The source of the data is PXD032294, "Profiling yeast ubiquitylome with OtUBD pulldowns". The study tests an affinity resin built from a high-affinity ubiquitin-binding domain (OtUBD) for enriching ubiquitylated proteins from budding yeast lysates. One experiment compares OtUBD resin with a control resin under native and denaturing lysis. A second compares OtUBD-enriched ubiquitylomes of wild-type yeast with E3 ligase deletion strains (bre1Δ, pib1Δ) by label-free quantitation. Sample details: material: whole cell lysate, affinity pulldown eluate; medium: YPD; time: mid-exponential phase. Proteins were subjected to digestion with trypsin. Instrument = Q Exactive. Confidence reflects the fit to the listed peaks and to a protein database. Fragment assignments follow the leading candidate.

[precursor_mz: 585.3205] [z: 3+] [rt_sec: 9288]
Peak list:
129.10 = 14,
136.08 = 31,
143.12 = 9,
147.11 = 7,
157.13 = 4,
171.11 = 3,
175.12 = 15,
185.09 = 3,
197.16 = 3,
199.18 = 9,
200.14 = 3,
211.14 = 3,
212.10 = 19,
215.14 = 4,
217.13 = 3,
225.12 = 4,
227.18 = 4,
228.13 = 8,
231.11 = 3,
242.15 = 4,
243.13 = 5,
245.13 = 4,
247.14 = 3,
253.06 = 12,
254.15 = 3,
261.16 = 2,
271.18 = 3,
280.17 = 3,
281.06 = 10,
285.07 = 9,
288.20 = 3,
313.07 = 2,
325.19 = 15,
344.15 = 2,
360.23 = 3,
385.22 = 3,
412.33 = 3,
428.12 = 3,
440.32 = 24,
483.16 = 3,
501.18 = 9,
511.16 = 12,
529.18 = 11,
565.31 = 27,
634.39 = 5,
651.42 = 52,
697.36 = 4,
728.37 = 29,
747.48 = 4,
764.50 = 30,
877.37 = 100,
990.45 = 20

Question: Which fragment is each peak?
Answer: 175.12 y1 +R; 288.20 y2 +L; 565.31 y4 +YN; 728.37 y5 +Y; 877.37 y6 +C(mmts); 990.45 y7 +L; 440.32 b4; 651.42 b6 +PN; 764.50 b7 +L; 271.18 y2-NH3; 385.22 y3-NH3; 211.14 b2-NH3; 634.39 b6-NH3; 412.33 a4; 199.18 int(LL-CO); 200.14 int(NL-CO); 212.10 int(PN); 227.18 int(LL); 228.13 int(NL); 285.07 int(C(mmts)Y-CO); 313.07 int(C(mmts)Y); 325.19 int(IPN); 136.08 immonium Y

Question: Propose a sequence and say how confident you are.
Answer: KVVIPNLLC(mmts)YYNLR (very high)

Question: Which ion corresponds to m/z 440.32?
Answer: The peak at m/z 440.32 belongs to b4, i.e. the first 4 residues (KVVI), charge 1+.